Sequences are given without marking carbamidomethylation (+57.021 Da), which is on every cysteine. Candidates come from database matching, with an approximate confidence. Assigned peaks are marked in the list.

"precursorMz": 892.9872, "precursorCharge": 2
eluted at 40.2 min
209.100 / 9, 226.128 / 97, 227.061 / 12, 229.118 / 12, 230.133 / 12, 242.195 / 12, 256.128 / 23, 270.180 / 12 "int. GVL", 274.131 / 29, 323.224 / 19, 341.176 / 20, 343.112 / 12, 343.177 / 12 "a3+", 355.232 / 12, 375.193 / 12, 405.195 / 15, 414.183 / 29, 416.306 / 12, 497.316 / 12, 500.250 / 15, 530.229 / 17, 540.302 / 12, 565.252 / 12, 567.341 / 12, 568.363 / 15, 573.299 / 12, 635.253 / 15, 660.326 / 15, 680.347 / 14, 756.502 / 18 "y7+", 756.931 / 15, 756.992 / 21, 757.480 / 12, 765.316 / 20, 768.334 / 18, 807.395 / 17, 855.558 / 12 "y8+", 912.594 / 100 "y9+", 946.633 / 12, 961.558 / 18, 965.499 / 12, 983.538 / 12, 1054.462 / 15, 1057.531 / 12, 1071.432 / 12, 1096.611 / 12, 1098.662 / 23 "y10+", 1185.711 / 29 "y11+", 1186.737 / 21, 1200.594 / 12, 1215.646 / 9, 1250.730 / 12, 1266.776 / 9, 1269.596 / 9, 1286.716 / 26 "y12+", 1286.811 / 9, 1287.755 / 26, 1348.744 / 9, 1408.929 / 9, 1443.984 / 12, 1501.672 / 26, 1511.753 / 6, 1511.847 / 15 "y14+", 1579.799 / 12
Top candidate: SWPQTSWGVLNLGLVK (confidence 0.90)
Mods: none
Calculated mass: 1783.9621 Da
Precursor error: -1.3 ppm
Bonds covered: 7 of 15
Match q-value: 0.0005
Protein: DUF6817 domain-containing protein (COLO4_33135, A0A1R3GWD4)
Residues: 412-427
Measured neutral mass: 1783.960 Da

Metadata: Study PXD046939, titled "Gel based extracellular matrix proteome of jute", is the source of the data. Sample organism: Corchorus olitorius. The protease here was trypsin. MS instrument: TripleTOF 6600.